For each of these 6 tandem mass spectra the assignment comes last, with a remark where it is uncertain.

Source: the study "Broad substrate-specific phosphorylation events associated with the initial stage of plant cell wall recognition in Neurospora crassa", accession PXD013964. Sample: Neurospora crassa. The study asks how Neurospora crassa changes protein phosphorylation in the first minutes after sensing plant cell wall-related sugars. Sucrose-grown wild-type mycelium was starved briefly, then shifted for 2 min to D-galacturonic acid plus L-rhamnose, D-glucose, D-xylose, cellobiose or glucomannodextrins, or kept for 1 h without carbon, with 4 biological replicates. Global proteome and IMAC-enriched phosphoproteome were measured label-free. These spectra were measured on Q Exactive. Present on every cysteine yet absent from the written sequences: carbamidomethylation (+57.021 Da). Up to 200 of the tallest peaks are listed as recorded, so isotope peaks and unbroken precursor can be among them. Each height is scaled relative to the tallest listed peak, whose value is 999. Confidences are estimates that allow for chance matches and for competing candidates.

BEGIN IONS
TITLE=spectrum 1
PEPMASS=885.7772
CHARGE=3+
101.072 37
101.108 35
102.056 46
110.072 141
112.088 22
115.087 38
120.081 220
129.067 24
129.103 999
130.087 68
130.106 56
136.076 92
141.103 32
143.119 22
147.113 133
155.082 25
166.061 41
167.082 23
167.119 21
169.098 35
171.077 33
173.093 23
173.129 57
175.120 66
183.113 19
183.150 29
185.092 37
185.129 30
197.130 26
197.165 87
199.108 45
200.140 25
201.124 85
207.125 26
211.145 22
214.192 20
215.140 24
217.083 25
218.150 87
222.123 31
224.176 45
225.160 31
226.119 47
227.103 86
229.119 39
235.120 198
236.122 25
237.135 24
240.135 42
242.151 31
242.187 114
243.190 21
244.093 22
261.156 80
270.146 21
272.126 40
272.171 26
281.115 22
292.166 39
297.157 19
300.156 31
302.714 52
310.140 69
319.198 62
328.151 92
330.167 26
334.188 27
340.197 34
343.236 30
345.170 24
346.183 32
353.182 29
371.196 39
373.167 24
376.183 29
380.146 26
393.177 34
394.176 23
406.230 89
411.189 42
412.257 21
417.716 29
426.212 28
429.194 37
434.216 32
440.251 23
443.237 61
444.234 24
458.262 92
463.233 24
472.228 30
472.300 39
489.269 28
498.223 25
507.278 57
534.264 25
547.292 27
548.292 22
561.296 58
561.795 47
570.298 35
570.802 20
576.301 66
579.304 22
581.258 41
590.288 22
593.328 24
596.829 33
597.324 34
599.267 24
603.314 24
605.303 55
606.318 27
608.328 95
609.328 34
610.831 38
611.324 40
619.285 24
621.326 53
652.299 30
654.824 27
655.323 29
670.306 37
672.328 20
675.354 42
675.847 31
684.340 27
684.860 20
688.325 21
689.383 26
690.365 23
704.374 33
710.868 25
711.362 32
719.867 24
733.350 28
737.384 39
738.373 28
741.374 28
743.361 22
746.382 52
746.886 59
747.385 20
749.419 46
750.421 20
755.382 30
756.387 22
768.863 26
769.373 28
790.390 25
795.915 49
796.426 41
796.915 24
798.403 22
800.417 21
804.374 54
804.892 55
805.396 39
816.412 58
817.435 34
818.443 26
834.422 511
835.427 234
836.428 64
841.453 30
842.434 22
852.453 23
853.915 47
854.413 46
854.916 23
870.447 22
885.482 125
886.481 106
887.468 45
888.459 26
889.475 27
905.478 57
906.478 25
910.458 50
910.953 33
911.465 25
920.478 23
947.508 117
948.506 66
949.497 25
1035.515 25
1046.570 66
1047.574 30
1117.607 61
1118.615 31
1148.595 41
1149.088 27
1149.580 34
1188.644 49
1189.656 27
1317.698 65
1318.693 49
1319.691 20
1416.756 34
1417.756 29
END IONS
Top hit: no confident match

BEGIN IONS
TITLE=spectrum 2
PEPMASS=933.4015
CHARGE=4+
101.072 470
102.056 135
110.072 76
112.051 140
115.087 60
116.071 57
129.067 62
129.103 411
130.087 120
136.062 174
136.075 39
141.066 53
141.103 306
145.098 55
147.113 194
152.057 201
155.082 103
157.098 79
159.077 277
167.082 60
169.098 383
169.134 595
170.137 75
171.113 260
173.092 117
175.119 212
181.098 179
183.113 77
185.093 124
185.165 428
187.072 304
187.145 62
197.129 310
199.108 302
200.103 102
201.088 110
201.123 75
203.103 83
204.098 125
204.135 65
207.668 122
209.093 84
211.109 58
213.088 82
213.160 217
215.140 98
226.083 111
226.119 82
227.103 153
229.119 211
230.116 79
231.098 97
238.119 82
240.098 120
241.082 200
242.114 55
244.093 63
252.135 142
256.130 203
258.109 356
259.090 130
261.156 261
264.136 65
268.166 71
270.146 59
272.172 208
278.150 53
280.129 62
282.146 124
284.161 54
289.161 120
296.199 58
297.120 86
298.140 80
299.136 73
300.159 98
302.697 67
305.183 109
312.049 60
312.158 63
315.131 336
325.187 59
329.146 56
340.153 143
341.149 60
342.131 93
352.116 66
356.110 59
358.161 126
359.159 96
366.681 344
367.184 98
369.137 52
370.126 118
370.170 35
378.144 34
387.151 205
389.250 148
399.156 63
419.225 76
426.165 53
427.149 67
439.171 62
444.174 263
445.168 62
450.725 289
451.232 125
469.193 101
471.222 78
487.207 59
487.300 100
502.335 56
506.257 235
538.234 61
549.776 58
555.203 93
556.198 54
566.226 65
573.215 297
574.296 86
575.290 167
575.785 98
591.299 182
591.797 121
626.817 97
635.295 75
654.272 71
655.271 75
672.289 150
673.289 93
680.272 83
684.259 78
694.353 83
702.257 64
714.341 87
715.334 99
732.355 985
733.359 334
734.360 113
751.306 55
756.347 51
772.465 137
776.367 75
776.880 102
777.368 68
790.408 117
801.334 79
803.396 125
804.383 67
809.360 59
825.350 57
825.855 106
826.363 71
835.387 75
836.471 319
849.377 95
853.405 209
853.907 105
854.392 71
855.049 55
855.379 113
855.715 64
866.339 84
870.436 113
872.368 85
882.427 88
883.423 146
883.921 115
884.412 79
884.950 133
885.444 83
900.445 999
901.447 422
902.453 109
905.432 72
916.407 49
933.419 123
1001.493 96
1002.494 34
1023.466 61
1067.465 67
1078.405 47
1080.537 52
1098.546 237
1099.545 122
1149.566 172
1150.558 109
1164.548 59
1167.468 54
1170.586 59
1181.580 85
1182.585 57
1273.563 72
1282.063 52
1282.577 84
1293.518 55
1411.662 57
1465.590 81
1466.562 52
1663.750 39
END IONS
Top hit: no peptide assigned

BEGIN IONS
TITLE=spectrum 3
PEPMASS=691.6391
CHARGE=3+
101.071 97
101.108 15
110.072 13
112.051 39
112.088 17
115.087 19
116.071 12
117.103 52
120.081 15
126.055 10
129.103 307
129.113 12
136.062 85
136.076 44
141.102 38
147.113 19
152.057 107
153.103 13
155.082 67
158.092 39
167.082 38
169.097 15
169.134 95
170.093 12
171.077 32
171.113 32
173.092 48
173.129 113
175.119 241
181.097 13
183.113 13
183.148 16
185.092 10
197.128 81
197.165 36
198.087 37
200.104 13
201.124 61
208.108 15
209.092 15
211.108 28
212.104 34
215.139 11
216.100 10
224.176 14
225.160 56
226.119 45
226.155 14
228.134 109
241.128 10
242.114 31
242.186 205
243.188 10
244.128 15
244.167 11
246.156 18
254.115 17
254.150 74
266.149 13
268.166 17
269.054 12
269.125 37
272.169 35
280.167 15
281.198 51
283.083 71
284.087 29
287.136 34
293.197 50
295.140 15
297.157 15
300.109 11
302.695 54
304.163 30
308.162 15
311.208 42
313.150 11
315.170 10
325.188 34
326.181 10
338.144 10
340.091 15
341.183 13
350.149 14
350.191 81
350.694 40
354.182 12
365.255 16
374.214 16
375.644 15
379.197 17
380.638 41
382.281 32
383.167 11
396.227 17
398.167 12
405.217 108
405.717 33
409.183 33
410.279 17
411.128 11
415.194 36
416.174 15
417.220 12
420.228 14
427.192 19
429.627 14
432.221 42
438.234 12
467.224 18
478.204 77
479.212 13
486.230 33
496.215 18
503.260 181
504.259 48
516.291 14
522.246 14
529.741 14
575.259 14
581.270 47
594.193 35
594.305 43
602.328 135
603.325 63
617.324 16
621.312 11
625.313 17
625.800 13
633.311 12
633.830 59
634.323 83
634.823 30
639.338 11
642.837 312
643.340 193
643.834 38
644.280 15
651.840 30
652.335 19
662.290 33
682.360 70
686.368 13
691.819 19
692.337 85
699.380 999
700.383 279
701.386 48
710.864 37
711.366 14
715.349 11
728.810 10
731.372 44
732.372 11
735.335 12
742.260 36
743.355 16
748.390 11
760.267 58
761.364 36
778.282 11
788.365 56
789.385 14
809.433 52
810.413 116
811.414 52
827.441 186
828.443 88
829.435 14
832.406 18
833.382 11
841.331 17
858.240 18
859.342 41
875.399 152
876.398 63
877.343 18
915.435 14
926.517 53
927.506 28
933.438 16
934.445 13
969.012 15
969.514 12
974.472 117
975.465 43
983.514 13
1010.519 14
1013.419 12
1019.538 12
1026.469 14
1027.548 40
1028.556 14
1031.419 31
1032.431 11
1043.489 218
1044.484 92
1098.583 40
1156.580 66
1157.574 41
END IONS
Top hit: TS(ph)AANS(ph)PSVATVQPVAQER
Confidence in the match: 60%
Not ruled out: T(ph)SAANS(ph)PSVATVQPVAQER (confidence 15%); TS(ph)AANSPS(ph)VATVQPVAQER (confidence 10%); TSAANS(ph)PS(ph)VATVQPVAQER (confidence 5%)
Fragment matches for the leading candidate:
699.380,y_6
700.383,y_6 13C
175.119,y_1
827.441,y_7
503.260,y_4
602.328,y_5
810.413,y_7-17
173.129,internal TV-28
228.134,internal VQ
405.217,y_7-18^2
101.071,Q immonium
169.134,internal PV-28
828.443,y_7 13C
197.128,internal PV
350.191,y_6^2
682.360,y_6-17
155.082,internal AT-18
603.325,y_5 13C
201.124,internal TV
926.517,y_8
811.414,y_7-17 13C
809.433,y_7-18
701.386,y_6 13C2
173.092,internal AT
504.259,y_4 13C
226.119,internal QP
432.221,y_3
1098.583,y_10
1027.548,y_9
350.694,y_6^2 13C
158.092,y_1-17
167.082,internal PS-18
415.194,y_3-17
594.193,b_6-98
287.136,y_2-17
325.188,internal VQP
405.717,y_7-18^2 13C
486.230,y_4-17
171.113,internal VA
171.077,b_2-98
242.114,b_3-98
304.163,y_2
927.506,y_8 13C
427.192,b_5-98
858.240,b_8-18
877.343,b_9-98
396.227,internal QPVA
268.166,internal PVA
112.088,R-17 immonium
340.091,b_3
1028.556,y_9 13C
1010.519,y_9-17
829.435,y_7 13C2
341.183,y_6-18^2
183.113,internal TV-18
200.104,internal AQ
129.113,R immonium
269.054,b_2
778.282,b_8-98
411.128,b_4
313.150,b_4-98
185.092,internal PS

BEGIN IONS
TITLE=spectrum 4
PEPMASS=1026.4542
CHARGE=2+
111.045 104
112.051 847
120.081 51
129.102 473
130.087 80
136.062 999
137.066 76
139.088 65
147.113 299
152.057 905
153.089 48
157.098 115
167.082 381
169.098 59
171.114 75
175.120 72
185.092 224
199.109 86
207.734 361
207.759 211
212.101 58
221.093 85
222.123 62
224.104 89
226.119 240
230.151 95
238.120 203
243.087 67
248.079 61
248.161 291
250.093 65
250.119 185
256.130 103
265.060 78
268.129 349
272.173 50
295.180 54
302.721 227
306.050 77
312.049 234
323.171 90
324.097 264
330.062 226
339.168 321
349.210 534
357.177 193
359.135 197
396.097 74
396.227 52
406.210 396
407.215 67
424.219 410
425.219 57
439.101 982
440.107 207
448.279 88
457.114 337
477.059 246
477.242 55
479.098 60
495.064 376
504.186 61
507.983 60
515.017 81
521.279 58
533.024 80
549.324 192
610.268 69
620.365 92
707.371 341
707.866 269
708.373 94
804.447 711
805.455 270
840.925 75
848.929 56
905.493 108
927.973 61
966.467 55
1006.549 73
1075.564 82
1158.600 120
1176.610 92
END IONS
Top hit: unassigned

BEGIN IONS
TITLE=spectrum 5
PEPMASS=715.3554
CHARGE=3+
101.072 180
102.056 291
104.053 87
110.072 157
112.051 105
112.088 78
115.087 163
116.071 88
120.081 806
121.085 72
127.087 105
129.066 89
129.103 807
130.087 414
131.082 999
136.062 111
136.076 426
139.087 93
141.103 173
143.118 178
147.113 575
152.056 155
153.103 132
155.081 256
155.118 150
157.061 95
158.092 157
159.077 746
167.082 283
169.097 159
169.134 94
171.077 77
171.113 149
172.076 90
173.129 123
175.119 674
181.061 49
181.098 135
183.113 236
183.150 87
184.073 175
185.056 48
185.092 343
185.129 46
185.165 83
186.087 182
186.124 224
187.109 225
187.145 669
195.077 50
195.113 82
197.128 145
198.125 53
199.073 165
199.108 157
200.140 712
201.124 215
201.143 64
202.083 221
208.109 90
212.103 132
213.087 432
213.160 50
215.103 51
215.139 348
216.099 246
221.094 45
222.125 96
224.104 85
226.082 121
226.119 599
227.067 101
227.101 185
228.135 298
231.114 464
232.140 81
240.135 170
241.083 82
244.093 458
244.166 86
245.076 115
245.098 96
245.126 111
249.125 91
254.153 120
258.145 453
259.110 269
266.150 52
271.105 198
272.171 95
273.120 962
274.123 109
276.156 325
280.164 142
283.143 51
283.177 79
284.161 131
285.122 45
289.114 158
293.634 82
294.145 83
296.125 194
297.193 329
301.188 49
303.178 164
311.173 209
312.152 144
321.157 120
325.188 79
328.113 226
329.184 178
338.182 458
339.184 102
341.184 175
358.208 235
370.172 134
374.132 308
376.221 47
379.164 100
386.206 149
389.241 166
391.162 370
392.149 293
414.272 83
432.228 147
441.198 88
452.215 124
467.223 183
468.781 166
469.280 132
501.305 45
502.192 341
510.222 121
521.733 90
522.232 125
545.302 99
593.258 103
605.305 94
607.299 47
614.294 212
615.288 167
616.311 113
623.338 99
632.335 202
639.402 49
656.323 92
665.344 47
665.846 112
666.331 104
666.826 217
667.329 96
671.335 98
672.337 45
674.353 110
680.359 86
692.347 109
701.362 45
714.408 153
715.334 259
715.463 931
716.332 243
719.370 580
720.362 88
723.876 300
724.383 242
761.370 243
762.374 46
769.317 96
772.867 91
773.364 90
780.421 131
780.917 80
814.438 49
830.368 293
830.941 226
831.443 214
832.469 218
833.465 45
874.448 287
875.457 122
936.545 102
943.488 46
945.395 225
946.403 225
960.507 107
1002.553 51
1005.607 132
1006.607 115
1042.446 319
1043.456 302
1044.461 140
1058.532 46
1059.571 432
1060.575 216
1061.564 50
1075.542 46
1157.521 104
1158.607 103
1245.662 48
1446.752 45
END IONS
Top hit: SANITISNSVGKLSS(ph)SEIEK
Confidence in the match: 45%
Not ruled out: SANITISNSVGKLSSS(ph)EIEK (confidence 25%); SANITISNSVGKLS(ph)SSEIEK (confidence 25%)
Fragment matches for the leading candidate:
131.082,a_2
273.120,b_3
129.103,y_1-18
159.077,b_2
147.113,y_1
258.145,y_2-18
1059.571,y_10-98
130.087,y_1-17
276.156,y_2
723.876,y_14-98^2
102.056,E immonium
874.448,y_8-98
761.370,y_7-98
724.383,y_14-98^2 13C
358.208,a_4
830.941,y_16-98^2
1060.575,y_10-98 13C
831.443,y_16-98^2 13C
311.173,internal NIT-18
271.105,internal SNS-18
329.184,internal NIT
389.241,y_3
289.114,internal SNS
386.206,b_4
780.421,y_15-98^2
875.457,y_8-98 13C
245.126,a_3
274.123,b_3 13C
623.338,y_12-98^2
772.867,y_14^2
773.364,y_14^2 13C
680.359,y_13-98^2
780.917,y_15-98^2 13C
1002.553,y_9-98
1061.564,y_10-98 13C2
1245.662,y_12-98
762.374,y_7-98 13C
1446.752,y_14-98

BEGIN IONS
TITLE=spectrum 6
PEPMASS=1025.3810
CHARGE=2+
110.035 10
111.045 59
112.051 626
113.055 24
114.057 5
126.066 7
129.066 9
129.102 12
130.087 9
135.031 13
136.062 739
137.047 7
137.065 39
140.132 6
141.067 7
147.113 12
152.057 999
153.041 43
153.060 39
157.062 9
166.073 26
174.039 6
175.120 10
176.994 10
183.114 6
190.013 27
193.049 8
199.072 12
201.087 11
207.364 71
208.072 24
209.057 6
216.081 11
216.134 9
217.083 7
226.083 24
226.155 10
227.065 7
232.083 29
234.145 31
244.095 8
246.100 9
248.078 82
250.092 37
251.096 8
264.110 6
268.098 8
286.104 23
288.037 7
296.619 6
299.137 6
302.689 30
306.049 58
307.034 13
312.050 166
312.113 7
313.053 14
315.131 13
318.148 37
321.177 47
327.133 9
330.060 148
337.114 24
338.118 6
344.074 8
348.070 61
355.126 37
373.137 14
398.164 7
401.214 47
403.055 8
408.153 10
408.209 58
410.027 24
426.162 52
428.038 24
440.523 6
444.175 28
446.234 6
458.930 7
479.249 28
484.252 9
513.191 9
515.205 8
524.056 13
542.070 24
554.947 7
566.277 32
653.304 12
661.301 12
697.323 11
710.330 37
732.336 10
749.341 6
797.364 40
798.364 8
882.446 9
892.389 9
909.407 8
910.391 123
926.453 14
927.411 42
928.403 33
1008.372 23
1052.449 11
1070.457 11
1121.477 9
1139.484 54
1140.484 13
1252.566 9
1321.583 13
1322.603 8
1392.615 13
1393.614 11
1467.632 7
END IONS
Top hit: no peptide assigned